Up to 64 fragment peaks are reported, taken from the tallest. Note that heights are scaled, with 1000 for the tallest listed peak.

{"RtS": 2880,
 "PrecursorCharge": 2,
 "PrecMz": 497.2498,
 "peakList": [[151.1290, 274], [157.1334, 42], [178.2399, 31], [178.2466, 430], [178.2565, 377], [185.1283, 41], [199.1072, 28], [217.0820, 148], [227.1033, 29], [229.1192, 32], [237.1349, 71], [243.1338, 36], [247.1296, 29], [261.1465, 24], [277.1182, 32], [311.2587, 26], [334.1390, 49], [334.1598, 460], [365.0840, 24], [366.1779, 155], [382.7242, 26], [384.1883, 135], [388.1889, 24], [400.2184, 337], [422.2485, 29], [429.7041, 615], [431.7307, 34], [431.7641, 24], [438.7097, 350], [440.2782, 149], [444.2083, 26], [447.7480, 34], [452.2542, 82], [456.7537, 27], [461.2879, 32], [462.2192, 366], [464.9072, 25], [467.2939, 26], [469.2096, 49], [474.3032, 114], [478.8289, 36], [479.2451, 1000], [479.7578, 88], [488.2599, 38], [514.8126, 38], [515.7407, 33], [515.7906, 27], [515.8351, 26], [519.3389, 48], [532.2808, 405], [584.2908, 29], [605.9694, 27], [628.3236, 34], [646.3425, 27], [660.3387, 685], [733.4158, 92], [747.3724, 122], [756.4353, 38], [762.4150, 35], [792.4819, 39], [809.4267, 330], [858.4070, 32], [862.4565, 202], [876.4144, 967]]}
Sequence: M(+15.99)LSAIQSEV [firm]
Modifications: oxidation on M1
Precursor mass error: +0.2 ppm
Bonds covered: 5 of 8
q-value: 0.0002
Neutral mass: 992.485 Da
Peak identities:
876.4144 → b8
660.3387 → b6
334.1598 → y3
532.2808 → b5
462.2192 → y4
400.2184 → int SAIQ
747.3724 → b7
858.4070 → b8-H2O
229.1192 → y2-H2O
247.1296 → y2
646.3425 → y6
444.2083 → y4-H2O

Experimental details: The sample analysed here came from Homo sapiens. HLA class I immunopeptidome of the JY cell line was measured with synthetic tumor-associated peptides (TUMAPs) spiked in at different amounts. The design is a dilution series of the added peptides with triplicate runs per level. Conditions of this sample: strain: JY cell line. No protease was used to prepare these peptides. Tandem mass spectra were obtained by CID.